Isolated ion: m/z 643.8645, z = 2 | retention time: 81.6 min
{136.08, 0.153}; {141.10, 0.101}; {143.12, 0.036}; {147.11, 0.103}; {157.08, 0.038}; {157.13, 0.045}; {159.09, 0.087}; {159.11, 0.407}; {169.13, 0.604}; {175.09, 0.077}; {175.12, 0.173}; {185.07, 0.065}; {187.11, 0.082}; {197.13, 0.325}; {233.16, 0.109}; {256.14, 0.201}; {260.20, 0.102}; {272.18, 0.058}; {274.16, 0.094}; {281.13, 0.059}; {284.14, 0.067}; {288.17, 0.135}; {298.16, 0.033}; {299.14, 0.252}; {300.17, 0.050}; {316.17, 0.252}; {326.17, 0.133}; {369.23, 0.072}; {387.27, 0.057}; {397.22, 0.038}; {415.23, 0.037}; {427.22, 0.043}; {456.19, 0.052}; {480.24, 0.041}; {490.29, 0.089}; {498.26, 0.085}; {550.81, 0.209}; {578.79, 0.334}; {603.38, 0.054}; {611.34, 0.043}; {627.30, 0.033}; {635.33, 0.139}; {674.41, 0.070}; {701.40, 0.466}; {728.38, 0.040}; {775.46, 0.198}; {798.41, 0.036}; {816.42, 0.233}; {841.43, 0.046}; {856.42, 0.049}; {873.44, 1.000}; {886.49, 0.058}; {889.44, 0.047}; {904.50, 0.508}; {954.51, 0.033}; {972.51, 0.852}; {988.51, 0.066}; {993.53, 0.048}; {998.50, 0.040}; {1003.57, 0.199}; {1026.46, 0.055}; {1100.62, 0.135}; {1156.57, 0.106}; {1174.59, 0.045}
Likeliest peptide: SVPVETAITEIK
How sure: confident
Next best: none close
Calculated mass: 1285.7129 Da
Mass error: +1.2 ppm
Matched intensity: 26%
Bonds covered: 8 of 11
Organism: Bombyx mori
Residues the ladder does not order: S1-V2, A7-I8, T9-E10
Fragment annotation: 904.50 is y8, 159.11 is a2, 550.81 is y10²⁺, 1003.57 is y9, 775.46 is y7, 1100.62 is y10, 326.17 is int. PVE, 147.11 is y1, 260.20 is y2, 490.29 is y4, 498.26 is int. PVETA, 187.11 is b2, 674.41 is y6, 886.49 is y8-H2O, 427.22 is int. PVET, 611.34 is int. PVETAI

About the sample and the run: This sample is of Bombyx mori origin. Conditions of this sample: material: whole animal; time: egg, freshly laid (white); stage: egg. Proteolytic enzyme: trypsin. Fragmentation was carried out by HCD, with Orbitrap Exploris 480 as the instrument.